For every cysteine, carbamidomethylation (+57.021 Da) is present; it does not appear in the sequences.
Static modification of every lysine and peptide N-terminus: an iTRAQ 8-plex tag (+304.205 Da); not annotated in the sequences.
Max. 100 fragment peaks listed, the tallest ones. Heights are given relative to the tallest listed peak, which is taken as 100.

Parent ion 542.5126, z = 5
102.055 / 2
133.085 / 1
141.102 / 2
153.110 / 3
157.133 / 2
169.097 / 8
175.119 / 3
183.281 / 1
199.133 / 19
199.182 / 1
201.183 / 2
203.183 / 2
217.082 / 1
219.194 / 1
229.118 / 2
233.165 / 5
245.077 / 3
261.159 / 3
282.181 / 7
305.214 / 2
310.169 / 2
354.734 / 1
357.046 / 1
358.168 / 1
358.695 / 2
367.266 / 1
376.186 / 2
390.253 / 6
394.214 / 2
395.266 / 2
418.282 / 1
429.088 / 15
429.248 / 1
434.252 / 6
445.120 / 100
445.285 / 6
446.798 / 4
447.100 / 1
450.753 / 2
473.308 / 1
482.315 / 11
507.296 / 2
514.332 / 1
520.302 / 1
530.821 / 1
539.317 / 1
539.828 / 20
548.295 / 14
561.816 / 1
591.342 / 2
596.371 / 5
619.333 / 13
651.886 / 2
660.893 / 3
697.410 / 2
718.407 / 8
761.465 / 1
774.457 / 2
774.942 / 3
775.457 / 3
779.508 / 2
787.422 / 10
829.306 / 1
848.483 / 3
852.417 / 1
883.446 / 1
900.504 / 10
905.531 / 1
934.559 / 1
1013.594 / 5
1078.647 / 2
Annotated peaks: 102.055 is imm. E | 175.119 is y1 | 282.181 is PAI internal | 305.214 is whole tag | 354.734 is y3^2+ | 376.186 is FID internal | 390.253 is y4^2+ | 395.266 is PAII internal | 434.252 is b1 | 445.285 is AIIF internal | 446.798 is y5^2+ | 473.308 is y6-H2O^2+ | 482.315 is y6^2+ | 520.302 is a2 | 530.821 is y7-H2O^2+ | 539.828 is y7^2+ | 548.295 is b2 | 591.342 is a3 | 596.371 is y8^2+ | 619.333 is b3 | 651.886 is y9-H2O^2+ | 660.893 is y9^2+ | 697.410 is y16^3+ | 718.407 is y10^2+ | 774.942 is y11^2+ | 775.457 is y11^2+ isotope | 779.508 is y4 | 787.422 is b5 | 848.483 is y12^2+ | 900.504 is b6 | 1013.594 is b7 | 1078.647 is y7
Suggested sequence: ENAPAIIFIDEIDAIATKR, 99%
Calculated mass: 2707.5370 Da | Precursor mass error: -3.8 ppm | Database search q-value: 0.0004

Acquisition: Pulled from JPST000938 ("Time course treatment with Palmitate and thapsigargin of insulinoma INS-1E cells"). The specimen is from Rattus rattus. Recorded for this sample: material: INS-1E insulinoma cells; strain: INS-1E. The sample was digested using trypsin. Peptides were fragmented with HCD and the spectra were recorded on LTQ Orbitrap Velos.